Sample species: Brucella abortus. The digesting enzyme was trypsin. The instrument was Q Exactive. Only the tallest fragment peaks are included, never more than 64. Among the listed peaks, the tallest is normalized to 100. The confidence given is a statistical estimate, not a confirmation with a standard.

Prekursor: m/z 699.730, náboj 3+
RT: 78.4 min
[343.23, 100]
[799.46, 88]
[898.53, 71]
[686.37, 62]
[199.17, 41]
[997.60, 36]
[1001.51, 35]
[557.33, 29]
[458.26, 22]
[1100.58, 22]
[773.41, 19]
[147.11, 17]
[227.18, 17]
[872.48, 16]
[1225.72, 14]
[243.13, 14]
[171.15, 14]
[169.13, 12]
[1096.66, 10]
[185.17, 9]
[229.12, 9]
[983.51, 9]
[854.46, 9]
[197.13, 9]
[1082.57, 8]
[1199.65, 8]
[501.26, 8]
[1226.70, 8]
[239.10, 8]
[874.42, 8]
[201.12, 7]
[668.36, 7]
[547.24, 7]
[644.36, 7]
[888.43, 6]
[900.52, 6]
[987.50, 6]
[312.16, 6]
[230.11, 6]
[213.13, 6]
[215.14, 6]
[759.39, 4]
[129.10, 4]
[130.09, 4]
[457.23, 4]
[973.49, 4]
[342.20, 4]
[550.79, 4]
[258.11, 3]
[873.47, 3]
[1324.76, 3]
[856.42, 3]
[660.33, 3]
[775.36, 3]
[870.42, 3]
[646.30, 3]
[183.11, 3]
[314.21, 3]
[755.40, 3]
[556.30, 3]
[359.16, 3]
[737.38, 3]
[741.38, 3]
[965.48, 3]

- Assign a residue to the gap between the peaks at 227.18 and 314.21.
  Taking the difference yields 87.03, in agreement with serine (S), residue mass 87.03.

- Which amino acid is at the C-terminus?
  Lysine (K).

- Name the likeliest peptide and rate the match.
  ILSTTQEVEVVVLEVDPVK - very high, 99%

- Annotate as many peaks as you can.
  343.23 y3; 799.46 y7; 898.53 y8; 686.37 y6; 997.60 y9; 1001.51 b9; 557.33 y5; 458.26 y4; 1100.58 b10; 773.41 b7; 147.11 y1; 227.18 b2; 872.48 b8; 1225.72 y11; 243.13 int. LE; 169.13 int. PV-28; 1096.66 y10; 229.12 int. EV; 983.51 b9-18; 854.46 b8-18; 197.13 int. PV; 1082.57 b10-18; 1199.65 b11; 201.12 int. LS; 668.36 y6-18; 644.36 b6; 312.16 int. VDP; 230.11 int. TQ; 215.14 int. LE-28; 129.10 y1-18; 130.09 y1-17; 457.23 int. EVEV; 342.20 int. VLE; 258.11 int. QE; 1324.76 y12; 183.11 int. LS-18; 314.21 b3; 755.40 b7-18; 359.16 int. TQE